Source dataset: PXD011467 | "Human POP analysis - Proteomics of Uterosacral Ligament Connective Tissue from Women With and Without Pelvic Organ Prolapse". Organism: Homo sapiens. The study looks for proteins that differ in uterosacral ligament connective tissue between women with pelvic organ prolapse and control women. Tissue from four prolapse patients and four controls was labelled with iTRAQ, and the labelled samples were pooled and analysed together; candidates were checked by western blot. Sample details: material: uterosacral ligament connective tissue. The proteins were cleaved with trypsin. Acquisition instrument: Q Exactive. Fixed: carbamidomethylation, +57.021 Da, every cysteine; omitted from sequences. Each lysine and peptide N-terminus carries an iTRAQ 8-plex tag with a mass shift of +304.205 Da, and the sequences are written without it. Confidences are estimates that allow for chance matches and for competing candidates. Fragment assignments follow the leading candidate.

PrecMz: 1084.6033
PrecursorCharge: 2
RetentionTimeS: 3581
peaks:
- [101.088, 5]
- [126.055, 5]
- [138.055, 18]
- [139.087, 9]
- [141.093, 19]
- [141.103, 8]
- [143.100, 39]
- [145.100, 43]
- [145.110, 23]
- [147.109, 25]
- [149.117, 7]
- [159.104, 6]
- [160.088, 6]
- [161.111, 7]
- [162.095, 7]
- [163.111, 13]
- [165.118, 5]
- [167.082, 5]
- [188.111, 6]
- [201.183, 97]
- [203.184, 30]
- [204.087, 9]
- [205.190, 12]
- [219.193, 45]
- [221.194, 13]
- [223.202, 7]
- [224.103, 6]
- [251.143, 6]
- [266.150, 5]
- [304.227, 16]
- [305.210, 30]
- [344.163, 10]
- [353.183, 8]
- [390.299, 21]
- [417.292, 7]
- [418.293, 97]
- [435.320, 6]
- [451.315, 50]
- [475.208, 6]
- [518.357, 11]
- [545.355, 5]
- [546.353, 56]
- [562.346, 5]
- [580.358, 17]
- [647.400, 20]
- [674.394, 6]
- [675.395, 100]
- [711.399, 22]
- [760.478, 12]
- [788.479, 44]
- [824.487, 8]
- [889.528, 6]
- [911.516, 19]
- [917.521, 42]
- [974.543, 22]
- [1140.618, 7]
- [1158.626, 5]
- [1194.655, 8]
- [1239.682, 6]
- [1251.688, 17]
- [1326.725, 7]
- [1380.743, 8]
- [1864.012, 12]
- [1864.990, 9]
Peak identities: y1 451.315; y2 580.358; y3 711.399; y4 824.487; y5 911.516; y9 1251.688; b1 418.293; b2 546.353; b3 675.395; b4 788.479; b5 917.521; b6 974.543; b8 1158.626; y2-18 562.346; b8-18 1140.618; b9-18 1239.682; b10-18 1326.725; a1 390.299; a2 518.357; a3 647.400; a5 889.528; cleaved tag 305.210
Assignment: LQEIEGPSVSIMEK (near certain)
Molecular formula: C81[13C]14H162N22[15N]2O30S
Calculated monoisotopic mass: 2167.2020 Da
Error: -4.6 ppm
Backbone bonds with an ion: 12 of 13
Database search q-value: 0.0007
Source protein: Collagen alpha-1(XIV) chain (COL14A1, Q05707)
Taxon: Homo sapiens